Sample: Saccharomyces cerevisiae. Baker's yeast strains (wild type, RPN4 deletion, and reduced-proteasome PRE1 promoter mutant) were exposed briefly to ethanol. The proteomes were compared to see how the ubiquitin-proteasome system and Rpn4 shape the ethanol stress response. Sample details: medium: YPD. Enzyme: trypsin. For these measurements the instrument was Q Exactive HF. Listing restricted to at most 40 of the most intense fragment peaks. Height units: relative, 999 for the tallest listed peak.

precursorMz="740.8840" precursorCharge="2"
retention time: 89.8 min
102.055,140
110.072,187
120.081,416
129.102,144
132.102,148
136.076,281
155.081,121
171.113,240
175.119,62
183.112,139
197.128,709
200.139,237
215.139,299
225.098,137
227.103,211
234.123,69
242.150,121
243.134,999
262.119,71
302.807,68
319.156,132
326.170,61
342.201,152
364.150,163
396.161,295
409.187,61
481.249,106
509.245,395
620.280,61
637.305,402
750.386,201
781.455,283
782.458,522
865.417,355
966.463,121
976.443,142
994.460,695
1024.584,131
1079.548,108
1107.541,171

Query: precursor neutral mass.
Subtract 1.00728 from the m/z and multiply the result by 2: 1479.753 Da.

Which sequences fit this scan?
  HSGNIQLDEIIEI (0.99)

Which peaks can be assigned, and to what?
243.134 (y2-H2O), 994.460 (b9), 637.305 (b6), 509.245 (b5), 865.417 (b8), 396.161 (b4), 750.386 (b7), 110.072 (imm(H)), 1107.541 (b10), 132.102 (y1), 976.443 (b9-H2O), 102.055 (imm(E)), 225.098 (b2), 319.156 (b6++), 242.150 (internal IQ), 966.463 (a9), 1079.548 (a10), 481.249 (a5), 620.280 (b6-NH3)

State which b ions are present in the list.
b2, b4, b5, b6, b7, b8, b9 and b10.

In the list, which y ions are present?
y1.

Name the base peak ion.
Peak m/z 243.134 -> y2-H2O: the last 2 residues (EI), charge 1+ after loss of water.